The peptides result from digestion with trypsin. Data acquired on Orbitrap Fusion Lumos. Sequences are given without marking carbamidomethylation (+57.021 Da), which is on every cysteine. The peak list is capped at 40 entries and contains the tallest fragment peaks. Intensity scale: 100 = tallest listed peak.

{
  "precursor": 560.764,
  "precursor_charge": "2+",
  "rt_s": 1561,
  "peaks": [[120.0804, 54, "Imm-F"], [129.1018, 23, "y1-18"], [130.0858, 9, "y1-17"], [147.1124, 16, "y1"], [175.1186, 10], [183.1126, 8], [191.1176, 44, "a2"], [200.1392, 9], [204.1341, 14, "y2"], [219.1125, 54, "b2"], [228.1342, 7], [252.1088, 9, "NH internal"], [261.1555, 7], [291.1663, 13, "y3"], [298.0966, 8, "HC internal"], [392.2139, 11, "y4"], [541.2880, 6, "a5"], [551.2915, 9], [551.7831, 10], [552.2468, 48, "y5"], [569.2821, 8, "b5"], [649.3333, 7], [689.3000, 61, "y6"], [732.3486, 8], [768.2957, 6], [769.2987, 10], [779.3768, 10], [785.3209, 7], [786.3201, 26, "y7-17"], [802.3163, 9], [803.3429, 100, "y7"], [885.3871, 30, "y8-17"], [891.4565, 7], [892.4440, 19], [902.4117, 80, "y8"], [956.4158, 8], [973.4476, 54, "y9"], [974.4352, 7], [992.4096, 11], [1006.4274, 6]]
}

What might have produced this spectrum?
1. FAVNHCTSGK	99%

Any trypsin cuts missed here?
None present.

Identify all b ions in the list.
b2 and b5.